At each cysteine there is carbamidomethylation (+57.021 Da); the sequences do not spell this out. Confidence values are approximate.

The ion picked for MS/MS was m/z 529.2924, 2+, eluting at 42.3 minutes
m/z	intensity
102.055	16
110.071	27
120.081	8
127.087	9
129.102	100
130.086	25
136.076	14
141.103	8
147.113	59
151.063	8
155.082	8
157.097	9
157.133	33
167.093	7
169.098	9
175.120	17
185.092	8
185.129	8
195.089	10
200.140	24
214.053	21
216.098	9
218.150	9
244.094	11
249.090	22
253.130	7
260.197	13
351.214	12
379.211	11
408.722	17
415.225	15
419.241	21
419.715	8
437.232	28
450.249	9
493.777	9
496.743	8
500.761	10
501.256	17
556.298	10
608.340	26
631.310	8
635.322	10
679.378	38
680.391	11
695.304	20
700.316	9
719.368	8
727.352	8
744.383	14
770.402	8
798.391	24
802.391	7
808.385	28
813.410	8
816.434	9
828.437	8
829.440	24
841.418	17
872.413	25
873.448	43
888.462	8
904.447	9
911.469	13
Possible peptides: {"ALGHAGAGYLK": "very high"}
PTMs: none; Molecular formula: C48H76N14O13; Theoretical neutral mass: 1056.5716 Da; Intensity explained: 50%; Bond coverage: 8 of 10; Observed mass: 1056.570 Da
Ion assignments: {"110.071": "imm(H)", "129.102": "y1-H2O", "130.086": "y1-NH3", "136.076": "imm(Y)", "147.113": "y1", "157.133": "a2", "185.129": "b2", "260.197": "y2", "351.214": "a4", "379.211": "b4", "408.722": "y8++", "437.232": "y9++", "450.249": "b5", "493.777": "y10++", "608.340": "y6", "635.322": "b8", "679.378": "y7", "798.391": "b9", "816.434": "y8", "873.448": "y9", "911.469": "b10"}
Further peaks fit a co-eluting peptide: GPANYHPFR/2 at m/z 529.76, with b2 155.082, y1 175.120, y3 419.241, y4 556.298, y5 719.368, y7 904.447

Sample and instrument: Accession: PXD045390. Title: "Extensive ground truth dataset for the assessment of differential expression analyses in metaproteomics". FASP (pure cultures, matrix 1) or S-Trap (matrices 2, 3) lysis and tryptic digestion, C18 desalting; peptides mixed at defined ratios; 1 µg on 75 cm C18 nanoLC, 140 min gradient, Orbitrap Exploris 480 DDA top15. Protease for the digest: trypsin. The measurements used Orbitrap Exploris 480 as the mass spectrometer and HCD for fragmentation.